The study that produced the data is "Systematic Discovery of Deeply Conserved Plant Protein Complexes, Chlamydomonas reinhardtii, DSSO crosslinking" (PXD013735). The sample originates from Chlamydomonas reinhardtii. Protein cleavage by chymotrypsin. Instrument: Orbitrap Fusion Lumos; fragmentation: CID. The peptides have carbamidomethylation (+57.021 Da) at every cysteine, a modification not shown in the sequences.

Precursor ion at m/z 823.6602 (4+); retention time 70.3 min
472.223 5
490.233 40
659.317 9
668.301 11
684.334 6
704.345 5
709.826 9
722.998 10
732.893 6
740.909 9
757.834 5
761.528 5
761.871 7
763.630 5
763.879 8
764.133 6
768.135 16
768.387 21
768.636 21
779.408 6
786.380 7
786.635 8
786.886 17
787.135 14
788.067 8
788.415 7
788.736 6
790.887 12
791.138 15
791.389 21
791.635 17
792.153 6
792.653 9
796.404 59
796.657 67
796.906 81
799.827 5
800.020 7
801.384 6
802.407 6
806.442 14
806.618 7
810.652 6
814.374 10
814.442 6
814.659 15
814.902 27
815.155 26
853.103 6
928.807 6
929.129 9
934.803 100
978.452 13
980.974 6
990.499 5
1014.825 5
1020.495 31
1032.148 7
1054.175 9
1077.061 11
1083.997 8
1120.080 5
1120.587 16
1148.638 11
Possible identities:
* TKATCDTIVEVLNGGDATKPRTLDSGTPCTL | 0.60
Neutral mass: 3290.612 Da
Interpreted peaks:
y4-H2O	472.223
y4	490.233
b24³⁺	853.103
b27³⁺	934.803
y19²⁺	980.974
b9	990.499
b29³⁺	1020.495
b30³⁺	1054.175